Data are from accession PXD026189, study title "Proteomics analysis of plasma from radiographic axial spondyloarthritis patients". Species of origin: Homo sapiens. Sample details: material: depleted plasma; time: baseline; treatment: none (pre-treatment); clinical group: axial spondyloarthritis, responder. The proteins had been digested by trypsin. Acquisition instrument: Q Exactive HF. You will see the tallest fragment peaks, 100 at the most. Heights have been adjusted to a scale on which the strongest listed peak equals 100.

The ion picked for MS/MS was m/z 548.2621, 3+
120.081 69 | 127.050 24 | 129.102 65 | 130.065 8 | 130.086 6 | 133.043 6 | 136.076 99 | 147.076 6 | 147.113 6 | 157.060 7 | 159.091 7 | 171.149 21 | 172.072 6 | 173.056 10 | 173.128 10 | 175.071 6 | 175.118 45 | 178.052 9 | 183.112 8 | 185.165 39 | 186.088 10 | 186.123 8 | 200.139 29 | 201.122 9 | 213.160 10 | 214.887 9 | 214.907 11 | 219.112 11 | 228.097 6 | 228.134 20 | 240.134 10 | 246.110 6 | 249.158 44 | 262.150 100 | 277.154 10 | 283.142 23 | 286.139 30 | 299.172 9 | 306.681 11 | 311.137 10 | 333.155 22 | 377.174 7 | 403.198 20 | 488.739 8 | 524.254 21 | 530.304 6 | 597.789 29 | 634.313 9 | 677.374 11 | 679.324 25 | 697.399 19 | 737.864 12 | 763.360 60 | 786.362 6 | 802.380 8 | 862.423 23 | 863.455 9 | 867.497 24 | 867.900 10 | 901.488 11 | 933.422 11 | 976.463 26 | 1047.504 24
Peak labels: y1 +R 175.118; y2 +S 262.150; y3 +D 377.174; y5 +EK 634.313; y6 +E 763.360; y7 +V 862.423; y8 +N 976.463; y8^2 488.739; y9 +A 1047.504; y9^2 524.254; y10^2 +F 597.789; y11^2 +Y 679.324; b2 +GD 173.056; b3 +L 286.139; AN internal 186.088; FA internal 219.112; LY-CO internal 249.158; LY internal 277.154; YF-CO internal 283.142; YF internal 311.137; FAN internal 333.155; imm F 120.081; imm Y 136.076
Candidate: GDLYFANVEEKDSR (99%)
PTMs: none | Formula: C71H107N19O26 | Precursor error: +0.6 ppm | Cleavages seen: 11 of 13 | From protein: Neural cell adhesion molecule L1-like protein (CHL1, O00533) | Precursor neutral mass: 1641.764 Da | Residues whose order the peaks leave open: G1-D2, E10-K11